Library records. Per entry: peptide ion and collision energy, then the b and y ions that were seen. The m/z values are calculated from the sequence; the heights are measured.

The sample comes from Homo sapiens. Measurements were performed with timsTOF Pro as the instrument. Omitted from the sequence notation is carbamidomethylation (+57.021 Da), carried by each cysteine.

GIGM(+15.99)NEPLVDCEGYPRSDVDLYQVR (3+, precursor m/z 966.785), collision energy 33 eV
489.213 79 b5
618.255 84 b6
678.393 26 y5
927.460 60 b9
986.447 61 y16(2+)
1053.467 58 b19(2+)
1092.523 8 y18(2+)
1141.050 100 y19(2+)

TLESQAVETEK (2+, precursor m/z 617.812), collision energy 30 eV
215.139 41 b2
344.182 93 b3
377.203 31 y3
431.214 30 b4
506.246 100 y4
559.272 38 b5
605.314 43 y5
630.309 51 b6
676.351 45 y6
729.378 46 b7
804.410 34 y7
891.442 81 y8
1020.484 74 y9

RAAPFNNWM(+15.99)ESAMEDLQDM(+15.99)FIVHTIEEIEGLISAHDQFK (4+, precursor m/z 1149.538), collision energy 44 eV
329.177 78 b6(2+)
529.785 100 y9(2+)
657.347 49 b6
674.326 54 y5
743.880 75 y13(2+)
745.363 67 y6
771.390 72 b7
832.395 25 y7
864.944 41 y15(2+)
883.867 69 b15(2+)
915.468 89 y16(2+)
945.479 47 y8
957.469 95 b8
1004.438 91 b17(2+)
1058.563 42 y9
1104.504 9 b9
1115.584 64 y10
1244.627 53 y11
1294.639 24 y22(2+)
1315.080 78 b22(2+)
1383.609 39 b23(2+)

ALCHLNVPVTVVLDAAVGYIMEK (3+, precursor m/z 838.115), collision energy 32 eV
276.155 39 y2
407.196 41 y3
453.237 45 b8(2+)
482.218 5 b4
502.771 34 b9(2+)
520.280 41 y4
553.295 68 b10(2+)
595.302 22 b5
602.829 67 b11(2+)
652.363 92 b12(2+)
683.343 35 y5
704.381 33 y13(2+)
708.905 48 b13(2+)
709.345 21 b6
740.365 100 y6
766.419 43 b14(2+)
801.937 50 b15(2+)
808.413 38 b7
837.456 46 b16(2+)
839.433 53 y7
886.990 43 b17(2+)
910.470 47 y8
915.501 34 b18(2+)
981.507 19 y9
997.032 43 b19(2+)
1004.535 49 b9
1053.574 20 b20(2+)
1096.534 47 y10
1105.582 19 b10
1119.095 18 b21(2+)
1204.651 20 b11
1209.618 50 y11
1303.719 11 b12
1308.687 15 y12
1407.755 18 y13

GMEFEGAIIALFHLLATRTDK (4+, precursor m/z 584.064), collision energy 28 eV
402.732 57 y7(2+)
465.180 88 b4
620.336 73 y5
693.399 100 y12(2+)
749.941 84 y13(2+)
870.512 53 y16(2+)
917.541 71 y8
1008.568 71 y18(2+)

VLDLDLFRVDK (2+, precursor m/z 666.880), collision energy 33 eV
213.160 44 b2
328.187 100 b3
517.309 42 y4
556.298 48 b5
664.378 17 y5
669.382 32 b6
777.462 27 y6
816.450 23 b7
892.489 42 y7
972.551 31 b8
1005.573 27 y8
1120.600 53 y9
1186.647 10 b10
1233.684 59 y10

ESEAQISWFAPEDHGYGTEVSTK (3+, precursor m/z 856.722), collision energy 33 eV
346.124 32 b3
417.162 22 b4
545.220 100 b5
658.304 69 b6
710.323 38 y13(2+)
745.336 47 b7
745.842 40 y14(2+)
819.376 49 y15(2+)
912.415 39 y16(2+)
931.416 30 b8
941.457 24 y9
952.908 28 b17(2+)
955.931 50 y17(2+)
1012.473 35 y18(2+)
1076.503 53 y19(2+)
1112.021 54 y20(2+)

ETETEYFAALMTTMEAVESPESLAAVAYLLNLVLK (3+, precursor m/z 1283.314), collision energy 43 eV
260.197 100 y2
359.265 70 y3
461.188 54 b4
586.392 53 y5
590.230 50 b5
699.476 62 y6
753.294 6 b6
812.560 36 y7
900.362 40 b7
901.027 70 y17(2+)
965.548 35 y18(2+)
971.399 29 b8
975.624 54 y8
1042.436 28 b9
1046.661 26 y9
1155.521 15 b10
1287.803 43 y12
1387.609 46 b12

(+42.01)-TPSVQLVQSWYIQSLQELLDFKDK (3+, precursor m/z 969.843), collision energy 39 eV
555.277 37 b5
652.330 89 y5
668.361 55 b6
732.391 72 y12(2+)
963.504 82 y15(2+)
1120.583 100 y18(2+)
1135.599 37 y9
1335.715 49 y11

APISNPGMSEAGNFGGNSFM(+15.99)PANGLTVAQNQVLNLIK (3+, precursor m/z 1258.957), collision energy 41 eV
483.256 73 b5
487.324 100 y4
897.018 75 y17(2+)
941.578 46 y8
1069.636 46 y9
1144.607 68 y21(2+)
1340.790 49 y12